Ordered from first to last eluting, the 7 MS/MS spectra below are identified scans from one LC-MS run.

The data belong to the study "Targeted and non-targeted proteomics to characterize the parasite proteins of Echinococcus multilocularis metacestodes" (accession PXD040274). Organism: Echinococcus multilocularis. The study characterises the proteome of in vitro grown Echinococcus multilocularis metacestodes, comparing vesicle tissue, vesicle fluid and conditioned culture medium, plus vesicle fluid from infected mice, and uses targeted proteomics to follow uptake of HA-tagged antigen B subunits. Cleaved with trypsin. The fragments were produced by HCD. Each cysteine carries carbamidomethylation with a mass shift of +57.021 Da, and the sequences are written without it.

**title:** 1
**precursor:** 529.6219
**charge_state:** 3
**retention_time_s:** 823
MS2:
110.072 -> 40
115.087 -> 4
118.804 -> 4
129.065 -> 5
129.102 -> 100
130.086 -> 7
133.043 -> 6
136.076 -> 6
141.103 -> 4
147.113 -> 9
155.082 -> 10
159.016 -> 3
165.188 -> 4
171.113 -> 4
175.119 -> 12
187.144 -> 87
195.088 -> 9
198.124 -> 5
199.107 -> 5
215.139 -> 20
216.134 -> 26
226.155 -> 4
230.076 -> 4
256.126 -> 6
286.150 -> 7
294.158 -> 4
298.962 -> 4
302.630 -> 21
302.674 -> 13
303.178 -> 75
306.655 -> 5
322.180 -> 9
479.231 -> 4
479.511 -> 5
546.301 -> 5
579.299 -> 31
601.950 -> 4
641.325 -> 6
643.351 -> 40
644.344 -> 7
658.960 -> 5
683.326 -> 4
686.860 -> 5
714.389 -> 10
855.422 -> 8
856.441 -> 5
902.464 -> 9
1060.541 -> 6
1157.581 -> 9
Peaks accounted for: 175.119 is y1 | 303.178 is y2 | 546.301 is y4 | 643.351 is y5 | 322.180 is y5++ | 714.389 is y6 | 902.464 is y8 | 1060.541 is y10 | 1157.581 is y11 | 579.299 is y11++ | 686.860 is y13++ | 215.139 is b2 | 286.150 is y2-NH3 | 856.441 is b9-NH3 | 187.144 is a2 | 155.082 is internal PG | 198.124 is internal SK-H2O | 216.134 is internal SK | 226.155 is internal KP
Call: TLSKPGTSTAPKDQR
Reliability: 99%
Also possible: none
Stretches of unproven order: T1-L2, S3-K4, G6-T7, S8-T9, K12-D13

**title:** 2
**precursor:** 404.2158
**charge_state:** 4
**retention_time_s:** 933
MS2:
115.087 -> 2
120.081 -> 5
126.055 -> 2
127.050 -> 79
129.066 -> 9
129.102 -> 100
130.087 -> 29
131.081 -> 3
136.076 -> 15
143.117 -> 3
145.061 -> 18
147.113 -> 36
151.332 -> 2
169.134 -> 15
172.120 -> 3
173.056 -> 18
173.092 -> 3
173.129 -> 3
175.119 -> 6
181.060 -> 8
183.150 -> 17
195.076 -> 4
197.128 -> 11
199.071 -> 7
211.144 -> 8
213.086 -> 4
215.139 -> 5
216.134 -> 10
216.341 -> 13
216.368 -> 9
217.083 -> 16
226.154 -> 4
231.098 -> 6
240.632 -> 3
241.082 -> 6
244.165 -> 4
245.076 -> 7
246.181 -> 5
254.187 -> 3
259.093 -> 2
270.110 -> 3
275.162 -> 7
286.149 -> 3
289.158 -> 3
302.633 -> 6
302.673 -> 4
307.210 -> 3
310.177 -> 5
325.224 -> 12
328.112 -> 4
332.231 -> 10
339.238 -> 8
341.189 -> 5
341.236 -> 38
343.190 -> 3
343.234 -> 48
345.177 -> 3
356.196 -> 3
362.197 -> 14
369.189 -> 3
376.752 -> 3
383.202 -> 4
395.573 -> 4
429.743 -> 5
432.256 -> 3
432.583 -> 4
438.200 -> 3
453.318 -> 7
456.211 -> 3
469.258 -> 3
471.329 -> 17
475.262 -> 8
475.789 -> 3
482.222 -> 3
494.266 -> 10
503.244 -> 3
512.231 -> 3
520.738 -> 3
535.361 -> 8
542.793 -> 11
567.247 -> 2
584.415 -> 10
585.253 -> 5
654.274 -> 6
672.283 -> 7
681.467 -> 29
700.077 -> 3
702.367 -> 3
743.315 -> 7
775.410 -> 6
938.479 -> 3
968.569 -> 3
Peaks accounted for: 147.113 is y1 | 246.181 is y2 | 343.234 is y3 | 172.120 is y3++ | 471.329 is y4 | 584.415 is y5 | 681.467 is y6 | 341.236 is y6++ | 376.752 is y7++ | 968.569 is y9 | 173.056 is b2 | 129.102 is y1-H2O | 130.087 is y1-NH3 | 325.224 is y3-H2O | 453.318 is y4-H2O | 475.789 is y9-H2O++ | 145.061 is a2 | 339.238 is internal PIK | 345.177 is internal ESK | 535.361 is internal PIKPV
Call: GDEESKESAPIKPVK
Reliability: 99%
Also possible: none
Stretches of unproven order: G1-D2, E3-K6, E7-S8

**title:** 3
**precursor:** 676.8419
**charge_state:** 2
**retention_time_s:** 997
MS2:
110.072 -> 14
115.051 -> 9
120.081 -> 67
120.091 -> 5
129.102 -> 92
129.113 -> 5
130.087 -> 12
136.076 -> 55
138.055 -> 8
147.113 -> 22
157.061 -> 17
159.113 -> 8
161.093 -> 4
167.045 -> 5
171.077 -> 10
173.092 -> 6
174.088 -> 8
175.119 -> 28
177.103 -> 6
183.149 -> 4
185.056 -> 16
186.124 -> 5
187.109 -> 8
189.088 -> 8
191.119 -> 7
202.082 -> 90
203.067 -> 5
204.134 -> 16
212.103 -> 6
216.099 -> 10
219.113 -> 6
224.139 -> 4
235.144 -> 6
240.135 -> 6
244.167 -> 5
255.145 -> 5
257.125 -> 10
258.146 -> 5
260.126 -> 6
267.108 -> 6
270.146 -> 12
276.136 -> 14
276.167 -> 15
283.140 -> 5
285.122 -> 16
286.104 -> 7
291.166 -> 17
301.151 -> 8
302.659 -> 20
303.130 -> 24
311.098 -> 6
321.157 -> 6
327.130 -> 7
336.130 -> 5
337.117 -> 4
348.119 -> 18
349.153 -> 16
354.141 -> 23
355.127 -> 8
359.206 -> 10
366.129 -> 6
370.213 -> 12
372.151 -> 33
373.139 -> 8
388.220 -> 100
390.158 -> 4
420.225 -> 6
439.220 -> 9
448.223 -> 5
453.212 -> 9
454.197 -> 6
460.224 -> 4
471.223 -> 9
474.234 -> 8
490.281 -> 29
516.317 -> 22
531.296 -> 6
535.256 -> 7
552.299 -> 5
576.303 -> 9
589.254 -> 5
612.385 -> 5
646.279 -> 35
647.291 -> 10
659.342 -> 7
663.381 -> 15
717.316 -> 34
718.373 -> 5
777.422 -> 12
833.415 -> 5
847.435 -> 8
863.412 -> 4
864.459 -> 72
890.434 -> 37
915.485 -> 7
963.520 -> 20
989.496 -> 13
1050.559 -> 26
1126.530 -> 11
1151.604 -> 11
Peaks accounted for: 147.113 is y1 | 204.134 is y2 | 291.166 is y3 | 388.220 is y4 | 516.317 is y5 | 663.381 is y6 | 777.422 is y7 | 864.459 is y8 | 963.520 is y9 | 1050.559 is y10 | 1151.604 is y11 | 576.303 is y11++ | 202.082 is b2 | 303.130 is b3 | 390.158 is b4 | 129.102 is y1-H2O | 130.087 is y1-NH3 | 186.124 is y2-H2O | 187.109 is y2-NH3 | 370.213 is y4-H2O | 847.435 is y8-NH3 | 185.056 is b2-NH3 | 285.122 is b3-H2O | 286.104 is b3-NH3 | 372.151 is b4-H2O | 373.139 is b4-NH3 | 471.223 is b5-H2O | 474.234 is b9-H2O++ | 174.088 is a2 | 161.093 is internal TS-CO | 171.077 is internal TS-H2O | 189.088 is internal TS | 216.099 is internal NT | 283.140 is internal VSN-H2O | 301.151 is internal VSN | 349.153 is internal SNF | 120.081 is imm. F
Call: SNTSVSNFKPSGK
Reliability: 99%
Also possible: none
Stretches of unproven order: S1-N2

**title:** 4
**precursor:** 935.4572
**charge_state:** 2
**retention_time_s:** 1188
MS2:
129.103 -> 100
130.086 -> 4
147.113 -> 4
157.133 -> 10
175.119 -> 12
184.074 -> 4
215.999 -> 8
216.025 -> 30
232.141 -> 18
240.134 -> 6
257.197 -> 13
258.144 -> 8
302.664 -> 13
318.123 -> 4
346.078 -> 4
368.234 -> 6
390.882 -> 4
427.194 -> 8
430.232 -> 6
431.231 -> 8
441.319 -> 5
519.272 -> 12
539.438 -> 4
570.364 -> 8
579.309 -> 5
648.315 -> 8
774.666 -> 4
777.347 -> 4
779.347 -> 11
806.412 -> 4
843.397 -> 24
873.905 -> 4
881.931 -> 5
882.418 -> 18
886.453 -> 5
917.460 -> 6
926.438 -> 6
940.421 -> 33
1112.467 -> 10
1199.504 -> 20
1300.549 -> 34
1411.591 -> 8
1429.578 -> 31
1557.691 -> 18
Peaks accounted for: 175.119 is y1 | 519.272 is y4 | 648.315 is y5 | 940.421 is y7 | 1112.467 is y9 | 1199.504 is y10 | 1300.549 is y11 | 1557.691 is y13 | 779.347 is y13++ | 843.397 is y14++ | 441.319 is b4 | 570.364 is b5 | 318.123 is y2-NH3 | 1411.591 is y12-H2O | 157.133 is a2 | 240.134 is internal KE-H2O | 257.197 is internal KK | 258.144 is internal KE
Call: AIKKETSGDYEEALCR
Reliability: 99%
Also possible: none
Stretches of unproven order: A1-I2, G8-D9, Y10-E11, A13-C15

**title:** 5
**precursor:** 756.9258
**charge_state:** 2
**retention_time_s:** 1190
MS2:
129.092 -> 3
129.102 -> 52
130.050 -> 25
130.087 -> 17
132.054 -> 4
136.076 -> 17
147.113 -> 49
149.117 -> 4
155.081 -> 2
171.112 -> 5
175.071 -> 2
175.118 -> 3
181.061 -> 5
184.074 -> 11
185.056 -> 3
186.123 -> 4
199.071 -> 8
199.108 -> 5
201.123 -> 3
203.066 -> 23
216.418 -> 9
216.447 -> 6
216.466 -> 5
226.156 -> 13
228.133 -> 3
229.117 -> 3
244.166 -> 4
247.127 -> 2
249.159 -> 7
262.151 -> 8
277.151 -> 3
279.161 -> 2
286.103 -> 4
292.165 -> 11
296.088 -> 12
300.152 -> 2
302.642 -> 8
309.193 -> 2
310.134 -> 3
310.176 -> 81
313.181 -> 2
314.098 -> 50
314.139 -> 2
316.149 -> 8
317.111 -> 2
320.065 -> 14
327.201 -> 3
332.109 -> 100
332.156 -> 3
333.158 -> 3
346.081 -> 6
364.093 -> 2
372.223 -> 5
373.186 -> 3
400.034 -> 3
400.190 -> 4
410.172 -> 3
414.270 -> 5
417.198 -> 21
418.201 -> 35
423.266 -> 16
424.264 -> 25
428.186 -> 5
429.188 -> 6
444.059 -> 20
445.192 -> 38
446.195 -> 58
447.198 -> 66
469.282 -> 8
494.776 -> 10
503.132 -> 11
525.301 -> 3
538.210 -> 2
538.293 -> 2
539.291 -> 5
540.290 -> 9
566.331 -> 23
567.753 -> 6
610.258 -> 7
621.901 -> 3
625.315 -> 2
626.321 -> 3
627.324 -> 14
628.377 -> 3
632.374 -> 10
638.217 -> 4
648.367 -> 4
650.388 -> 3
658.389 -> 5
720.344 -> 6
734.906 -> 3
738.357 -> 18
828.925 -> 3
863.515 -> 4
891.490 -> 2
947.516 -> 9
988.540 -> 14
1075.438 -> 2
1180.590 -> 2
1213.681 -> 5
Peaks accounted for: 147.113 is y1 | 372.223 is y3 | 469.282 is y4 | 566.331 is y5 | 891.490 is y8 | 988.540 is y9 | 494.776 is y9++ | 1213.681 is y11 | 199.108 is b2 | 300.152 is b3 | 525.301 is b5 | 947.516 is b9 | 129.102 is y1-H2O | 130.087 is y1-NH3 | 171.112 is a2
Call: TPTPKPPVEPPPQK
Reliability: 90%
Also possible: none
Stretches of unproven order: T1-P2, P4-K5, P7-E9, P12-Q13

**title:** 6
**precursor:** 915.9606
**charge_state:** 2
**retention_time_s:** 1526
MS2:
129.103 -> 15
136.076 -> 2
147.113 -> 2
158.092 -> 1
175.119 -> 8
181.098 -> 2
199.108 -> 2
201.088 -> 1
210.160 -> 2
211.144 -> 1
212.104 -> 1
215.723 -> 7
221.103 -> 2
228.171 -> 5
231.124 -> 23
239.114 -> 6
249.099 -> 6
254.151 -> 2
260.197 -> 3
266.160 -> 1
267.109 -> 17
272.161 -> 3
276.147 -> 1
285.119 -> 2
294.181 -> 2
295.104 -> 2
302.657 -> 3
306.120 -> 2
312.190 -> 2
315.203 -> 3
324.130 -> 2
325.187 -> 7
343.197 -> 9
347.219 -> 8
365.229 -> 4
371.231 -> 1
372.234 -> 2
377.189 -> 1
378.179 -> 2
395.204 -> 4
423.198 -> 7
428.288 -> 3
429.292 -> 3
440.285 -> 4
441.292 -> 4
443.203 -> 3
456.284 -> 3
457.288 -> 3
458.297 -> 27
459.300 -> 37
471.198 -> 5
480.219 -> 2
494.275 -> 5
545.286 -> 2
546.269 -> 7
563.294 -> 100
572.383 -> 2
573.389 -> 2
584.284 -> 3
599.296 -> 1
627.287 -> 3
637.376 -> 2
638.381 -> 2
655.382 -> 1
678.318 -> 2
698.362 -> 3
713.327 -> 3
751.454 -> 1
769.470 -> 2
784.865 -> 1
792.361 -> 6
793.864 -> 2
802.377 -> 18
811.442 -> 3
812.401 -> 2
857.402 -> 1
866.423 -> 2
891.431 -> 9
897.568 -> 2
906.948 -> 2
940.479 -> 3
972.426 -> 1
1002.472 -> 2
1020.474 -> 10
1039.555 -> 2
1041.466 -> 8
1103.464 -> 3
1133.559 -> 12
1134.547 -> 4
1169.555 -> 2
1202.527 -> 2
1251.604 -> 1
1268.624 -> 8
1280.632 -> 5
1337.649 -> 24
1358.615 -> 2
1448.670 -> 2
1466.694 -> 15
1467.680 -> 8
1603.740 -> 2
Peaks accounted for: 175.119 is y1 | 395.204 is y3 | 563.294 is y5 | 678.318 is y6 | 792.361 is y7 | 891.431 is y8 | 1020.474 is y9 | 1133.559 is y10 | 1280.632 is y11 | 1337.649 is y12 | 1466.694 is y13 | 1603.740 is y14 | 802.377 is y14++ | 866.423 is y15++ | 228.171 is b2 | 365.229 is b3 | 494.275 is b4 | 698.362 is b6 | 811.442 is b7 | 940.479 is b8 | 1039.555 is b9 | 1268.624 is b11 | 158.092 is y1-NH3 | 378.179 is y3-NH3 | 546.269 is y5-NH3 | 1002.472 is y9-H2O | 1448.670 is y13-H2O | 793.864 is y14-NH3++ | 210.160 is b2-H2O | 211.144 is b2-NH3 | 347.219 is b3-H2O | 1251.604 is b11-NH3 | 906.948 is prec-H2O++ | 239.114 is internal HE-CO | 249.099 is internal HE-H2O | 266.160 is internal KH | 267.109 is internal HE | 306.120 is internal HEG-H2O | 324.130 is internal HEG | 471.198 is internal HEGF | 136.076 is imm. Y
Call: VKHEGFLEVNDPAGYR
Reliability: 99%
Also possible: none
Stretches of unproven order: P12-A13, G14-Y15

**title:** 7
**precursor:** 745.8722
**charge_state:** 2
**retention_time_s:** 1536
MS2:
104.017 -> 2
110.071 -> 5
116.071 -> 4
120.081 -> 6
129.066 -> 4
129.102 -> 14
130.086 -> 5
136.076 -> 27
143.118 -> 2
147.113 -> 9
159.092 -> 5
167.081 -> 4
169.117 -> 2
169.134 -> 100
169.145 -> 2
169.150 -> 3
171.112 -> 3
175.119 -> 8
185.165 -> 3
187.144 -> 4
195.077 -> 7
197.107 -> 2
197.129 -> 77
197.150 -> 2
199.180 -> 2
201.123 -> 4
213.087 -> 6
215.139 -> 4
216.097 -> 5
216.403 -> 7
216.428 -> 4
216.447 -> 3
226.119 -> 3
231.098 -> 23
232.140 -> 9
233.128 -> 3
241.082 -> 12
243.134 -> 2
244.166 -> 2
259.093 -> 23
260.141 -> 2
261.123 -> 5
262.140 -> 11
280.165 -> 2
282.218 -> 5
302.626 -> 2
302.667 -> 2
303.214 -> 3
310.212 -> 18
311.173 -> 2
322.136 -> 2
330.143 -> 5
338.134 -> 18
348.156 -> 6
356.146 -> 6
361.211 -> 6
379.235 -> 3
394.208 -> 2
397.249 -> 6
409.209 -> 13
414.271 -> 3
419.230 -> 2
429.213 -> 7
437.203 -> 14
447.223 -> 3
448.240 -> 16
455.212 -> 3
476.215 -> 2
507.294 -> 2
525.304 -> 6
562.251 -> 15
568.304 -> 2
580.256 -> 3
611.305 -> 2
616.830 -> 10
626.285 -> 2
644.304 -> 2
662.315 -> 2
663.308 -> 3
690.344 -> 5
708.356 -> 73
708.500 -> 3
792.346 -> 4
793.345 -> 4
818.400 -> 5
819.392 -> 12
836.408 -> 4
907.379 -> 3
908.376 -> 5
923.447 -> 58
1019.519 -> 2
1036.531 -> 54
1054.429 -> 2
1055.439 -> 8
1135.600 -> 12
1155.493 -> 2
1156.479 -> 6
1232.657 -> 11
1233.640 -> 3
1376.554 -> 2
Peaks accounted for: 147.113 is y1 | 262.140 is y2 | 361.211 is y3 | 448.240 is y4 | 611.305 is y5 | 708.356 is y6 | 836.408 is y7 | 923.447 is y8 | 1036.531 is y9 | 1135.600 is y10 | 1232.657 is y11 | 616.830 is y11++ | 259.093 is b2 | 356.146 is b3 | 455.212 is b4 | 129.102 is y1-H2O | 130.086 is y1-NH3 | 690.344 is y6-H2O | 818.400 is y7-H2O | 819.392 is y7-NH3 | 241.082 is b2-H2O | 338.134 is b3-H2O | 437.203 is b4-H2O | 231.098 is a2 | 169.134 is internal PV-CO | 197.129 is internal PV | 201.123 is internal IS | 216.097 is internal SQ | 226.119 is internal QP | 233.128 is internal PY-CO | 261.123 is internal PY | 310.212 is internal PVI | 330.143 is internal PYS-H2O | 348.156 is internal PYS | 447.223 is internal PYSV | 476.215 is internal SQPY | 525.304 is internal PVISQ | 562.251 is internal PYSVD | 136.076 is imm. Y
Call: EEPVISQPYSVDK
Reliability: 99%
Also possible: none
Stretches of unproven order: none